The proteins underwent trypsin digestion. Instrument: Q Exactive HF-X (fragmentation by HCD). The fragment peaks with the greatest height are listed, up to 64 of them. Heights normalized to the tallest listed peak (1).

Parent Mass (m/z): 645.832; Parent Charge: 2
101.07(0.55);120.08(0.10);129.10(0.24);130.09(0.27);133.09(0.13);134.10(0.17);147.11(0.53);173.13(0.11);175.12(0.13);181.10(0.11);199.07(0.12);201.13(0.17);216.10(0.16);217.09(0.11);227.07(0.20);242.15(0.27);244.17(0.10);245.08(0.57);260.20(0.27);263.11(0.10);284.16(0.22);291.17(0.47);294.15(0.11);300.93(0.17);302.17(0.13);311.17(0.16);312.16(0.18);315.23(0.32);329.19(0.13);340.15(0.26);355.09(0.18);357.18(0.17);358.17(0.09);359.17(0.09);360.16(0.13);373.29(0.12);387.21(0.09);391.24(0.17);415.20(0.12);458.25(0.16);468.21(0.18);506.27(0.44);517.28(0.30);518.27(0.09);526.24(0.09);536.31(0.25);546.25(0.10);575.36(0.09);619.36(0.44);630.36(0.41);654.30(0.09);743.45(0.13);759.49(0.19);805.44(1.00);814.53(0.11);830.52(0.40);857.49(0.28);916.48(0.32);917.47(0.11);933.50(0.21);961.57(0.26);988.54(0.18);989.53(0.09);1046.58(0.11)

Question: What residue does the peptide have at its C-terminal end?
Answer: Lysine, K.

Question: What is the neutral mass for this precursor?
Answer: Neutral mass: 1289.649 Da; formula: (m/z − 1.00728) × 2.

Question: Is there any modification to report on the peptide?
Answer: Nope.

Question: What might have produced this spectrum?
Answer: EDLQWLDMIK, 99%

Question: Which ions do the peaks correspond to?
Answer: 101.07 imm(Q), 129.10 y1-H2O, 130.09 y1-NH3, 147.11 y1, 217.09 a2, 227.07 b2-H2O, 245.08 b2, 260.20 y2, 340.15 b3-H2O, 357.18 internal-DLQ, 358.17 b3, 360.16 internal-LDM, 391.24 y3, 415.20 internal-WLD, 458.25 y7-H2O++, 468.21 b4-H2O, 506.27 y4, 546.25 internal-WLDM, 619.36 y5, 654.30 b5-H2O, 805.44 y6, 916.48 y7-NH3, 933.50 y7, 1046.58 y8
Looks chimeric with: STLMNIIGGLDR [z=2] - 175.12 y1, 302.17 b3, 517.28 y5, 630.36 y6, 743.45 y7, 857.49 y8, 988.54 y9